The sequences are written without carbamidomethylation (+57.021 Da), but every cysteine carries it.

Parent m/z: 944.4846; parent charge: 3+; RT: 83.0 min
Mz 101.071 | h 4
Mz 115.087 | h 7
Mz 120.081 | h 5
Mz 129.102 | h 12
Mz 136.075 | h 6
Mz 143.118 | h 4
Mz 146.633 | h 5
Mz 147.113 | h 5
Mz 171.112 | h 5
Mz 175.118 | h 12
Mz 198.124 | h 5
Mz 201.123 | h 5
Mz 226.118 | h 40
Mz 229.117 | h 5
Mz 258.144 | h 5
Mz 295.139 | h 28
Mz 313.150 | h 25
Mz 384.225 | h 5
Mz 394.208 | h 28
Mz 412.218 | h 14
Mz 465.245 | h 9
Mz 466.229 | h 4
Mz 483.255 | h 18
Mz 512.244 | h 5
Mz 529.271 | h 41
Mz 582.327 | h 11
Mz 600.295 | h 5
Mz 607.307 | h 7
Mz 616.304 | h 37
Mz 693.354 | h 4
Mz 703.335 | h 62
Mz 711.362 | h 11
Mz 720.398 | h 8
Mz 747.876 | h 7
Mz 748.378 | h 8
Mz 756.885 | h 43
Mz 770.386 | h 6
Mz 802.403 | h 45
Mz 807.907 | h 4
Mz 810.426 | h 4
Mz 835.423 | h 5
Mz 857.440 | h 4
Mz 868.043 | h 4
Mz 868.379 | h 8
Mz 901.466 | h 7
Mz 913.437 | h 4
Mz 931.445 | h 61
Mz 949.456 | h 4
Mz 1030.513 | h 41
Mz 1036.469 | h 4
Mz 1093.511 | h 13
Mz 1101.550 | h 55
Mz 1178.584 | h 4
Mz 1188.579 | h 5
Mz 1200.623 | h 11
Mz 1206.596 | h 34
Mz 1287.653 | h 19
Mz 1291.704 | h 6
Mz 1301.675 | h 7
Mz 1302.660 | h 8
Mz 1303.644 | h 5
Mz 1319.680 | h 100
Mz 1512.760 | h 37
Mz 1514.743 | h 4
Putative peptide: KYSEVLDNSGLIPQSVAVEVSSPGAER
Match confidence: 0.99
Elemental formula: C122H199N33O44
Mass error: -1.0 ppm
Cleavages seen: 17 of 26
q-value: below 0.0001
Residues whose order the peaks leave open: K1-V5, S9-G10, P13-Q14, P23-E26
Identified fragments:
Mz 101.071 | h 4 | assignment immonium Q
Mz 115.087 | h 7 | assignment ?
Mz 120.081 | h 5 | assignment ?
Mz 129.102 | h 12 | assignment ?
Mz 136.075 | h 6 | assignment immonium Y
Mz 143.118 | h 4 | assignment GL-CO internal
Mz 146.633 | h 5 | assignment ?
Mz 147.113 | h 5 | assignment ?
Mz 171.112 | h 5 | assignment GL internal
Mz 175.118 | h 12 | assignment y(1)
Mz 198.124 | h 5 | assignment PQ-CO internal
Mz 201.123 | h 5 | assignment EV-CO internal
Mz 226.118 | h 40 | assignment PQ internal
Mz 229.117 | h 5 | assignment EV internal
Mz 258.144 | h 5 | assignment SGL internal
Mz 295.139 | h 28 | assignment PQS-H2O internal
Mz 313.150 | h 25 | assignment PQS internal
Mz 384.225 | h 5 | assignment ?
Mz 394.208 | h 28 | assignment ?
Mz 412.218 | h 14 | assignment PQSV internal
Mz 465.245 | h 9 | assignment ?
Mz 466.229 | h 4 | assignment y(9)++
Mz 483.255 | h 18 | assignment PQSVA internal
Mz 512.244 | h 5 | assignment y(5)-NH3
Mz 529.271 | h 41 | assignment y(5)
Mz 582.327 | h 11 | assignment PQSVAV internal
Mz 600.295 | h 5 | assignment ?
Mz 607.307 | h 7 | assignment b(5)
Mz 616.304 | h 37 | assignment y(6)
Mz 693.354 | h 4 | assignment ?
Mz 703.335 | h 62 | assignment y(7)
Mz 711.362 | h 11 | assignment ?
Mz 720.398 | h 8 | assignment b(6)
Mz 747.876 | h 7 | assignment y(15)-H2O++
Mz 748.378 | h 8 | assignment y(15)-NH3++
Mz 756.885 | h 43 | assignment y(15)++
Mz 770.386 | h 6 | assignment ?
Mz 802.403 | h 45 | assignment y(8)
Mz 807.907 | h 4 | assignment b(15)-NH3++
Mz 810.426 | h 4 | assignment ?
Mz 835.423 | h 5 | assignment b(7)
Mz 857.440 | h 4 | assignment b(16)-NH3++
Mz 868.043 | h 4 | assignment ?
Mz 868.379 | h 8 | assignment ?
Mz 901.466 | h 7 | assignment b(17)++
Mz 913.437 | h 4 | assignment y(9)-H2O
Mz 931.445 | h 61 | assignment y(9)
Mz 949.456 | h 4 | assignment b(8)
Mz 1030.513 | h 41 | assignment y(10)
Mz 1036.469 | h 4 | assignment ?
Mz 1093.511 | h 13 | assignment b(10)
Mz 1101.550 | h 55 | assignment y(11)
Mz 1178.584 | h 4 | assignment ?
Mz 1188.579 | h 5 | assignment b(11)-H2O
Mz 1200.623 | h 11 | assignment y(12)
Mz 1206.596 | h 34 | assignment b(11)
Mz 1287.653 | h 19 | assignment y(13)
Mz 1291.704 | h 6 | assignment ?
Mz 1301.675 | h 7 | assignment b(12)-H2O
Mz 1302.660 | h 8 | assignment b(12)-NH3
Mz 1303.644 | h 5 | assignment ?
Mz 1319.680 | h 100 | assignment b(12)
Mz 1512.760 | h 37 | assignment y(15)
Mz 1514.743 | h 4 | assignment ?

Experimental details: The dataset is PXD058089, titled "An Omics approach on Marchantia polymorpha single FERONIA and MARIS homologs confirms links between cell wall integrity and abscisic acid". The biological source of the sample is Marchantia polymorpha. Recorded for this sample: run type: fraction series; material: thallus with rhizoids; pooled conditions: Tak-1, Tak-2, Mpfer-1, Mpmri-1; extract: strong cation exchange fractionation; fraction: SCX fraction 8. The digesting enzyme was trypsin. Fragment spectra were generated by HCD and measured on Q Exactive Plus.